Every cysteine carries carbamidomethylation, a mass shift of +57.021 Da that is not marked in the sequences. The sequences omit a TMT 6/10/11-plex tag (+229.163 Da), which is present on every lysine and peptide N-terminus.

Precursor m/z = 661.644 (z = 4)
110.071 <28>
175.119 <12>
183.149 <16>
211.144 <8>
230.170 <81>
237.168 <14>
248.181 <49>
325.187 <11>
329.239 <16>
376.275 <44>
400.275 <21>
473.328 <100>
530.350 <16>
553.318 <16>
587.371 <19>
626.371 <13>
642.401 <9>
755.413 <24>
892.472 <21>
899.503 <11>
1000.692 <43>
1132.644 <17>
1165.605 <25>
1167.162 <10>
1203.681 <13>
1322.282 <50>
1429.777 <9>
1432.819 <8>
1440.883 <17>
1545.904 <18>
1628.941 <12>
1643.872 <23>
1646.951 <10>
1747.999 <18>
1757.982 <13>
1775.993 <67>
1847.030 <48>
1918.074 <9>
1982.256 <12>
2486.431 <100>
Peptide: MEGDLKAPEVDIKGPK
Probability correct: 98%
Elemental formula: C107[13C]16H207N23[15N]4O33S
Share of listed intensity explained: 42%
Bonds covered: 8 of 15
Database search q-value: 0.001
Source protein: Neuroblast differentiation-associated protein AHNAK (AHNAK, Q09666)
Residues: 4026-4041
Neutral mass: 2642.547 Da
Fragment annotation:
m/z 473.33: y2
m/z 230.17: cleaved tag
m/z 1322.28: prec^2
m/z 376.28: y1
m/z 1000.69: y5
m/z 1643.87: b11
m/z 1440.88: y9
m/z 1132.64: b6
m/z 530.35: y3
m/z 237.17: y2^2
m/z 1203.68: b7
m/z 1982.26: y12
m/z 1429.78: b9

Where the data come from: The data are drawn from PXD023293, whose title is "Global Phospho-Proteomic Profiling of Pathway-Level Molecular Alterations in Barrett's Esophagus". This sample is of Homo sapiens origin. Experimental condition: material: esophageal biopsy; multiplexed: Barrett's esophagus, paired adjacent normal and non-Barrett's control biopsies. Enzyme used for proteolysis: trypsin. Mass spectrometer used: Q Exactive HF-X. Where isotope peaks gave a fragment's charge, it was converted to its singly charged m/z.